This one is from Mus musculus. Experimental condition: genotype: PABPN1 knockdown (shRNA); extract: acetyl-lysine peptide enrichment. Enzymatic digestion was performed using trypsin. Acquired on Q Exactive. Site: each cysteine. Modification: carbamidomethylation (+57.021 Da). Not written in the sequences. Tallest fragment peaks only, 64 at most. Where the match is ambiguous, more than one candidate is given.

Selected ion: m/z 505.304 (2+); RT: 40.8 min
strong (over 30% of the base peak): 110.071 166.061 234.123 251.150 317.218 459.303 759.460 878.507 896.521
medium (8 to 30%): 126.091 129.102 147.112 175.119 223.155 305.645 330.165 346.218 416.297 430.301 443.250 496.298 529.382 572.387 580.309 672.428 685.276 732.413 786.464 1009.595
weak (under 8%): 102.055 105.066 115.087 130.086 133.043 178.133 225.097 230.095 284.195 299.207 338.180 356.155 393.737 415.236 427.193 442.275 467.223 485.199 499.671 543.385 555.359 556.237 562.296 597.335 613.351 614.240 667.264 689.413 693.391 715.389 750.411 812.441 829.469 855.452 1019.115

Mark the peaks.
147.112 -> y1 +K, 317.218 -> y2 +K[Acetyl], 430.301 -> y3 +L, 543.385 -> y4 +I, 672.428 -> y5 +E, 759.460 -> y6 +S, 896.521 -> y7 +H, 251.150 -> b2 +IH, 338.180 -> b3 +S, 467.223 -> b4 +E, 580.309 -> b5 +I, 693.391 -> b6 +L, 129.102 -> y1-18, 130.086 -> y1-17, 299.207 -> y2-18, 878.507 -> y7-18, 562.296 -> b5-18, 223.155 -> a2, 496.298 -> precursor-18(2+), 225.097 -> internal-HS, 284.195 -> internal-LK[Acetyl], 330.165 -> internal-SEI, 443.250 -> internal-SEIL, 102.055 -> immonium E, 110.071 -> immonium H, 126.091 -> immonium K(ac)-17

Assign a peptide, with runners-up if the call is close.
IHSEILK[Acetyl]K
P(correct): 99%

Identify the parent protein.
Glycogen phosphorylase, muscle form (Pygm, Q9WUB3), residues 459 to 466 (not unique: other genes encoding it, 1).

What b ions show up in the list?
b2, b3, b4, b5 and b6.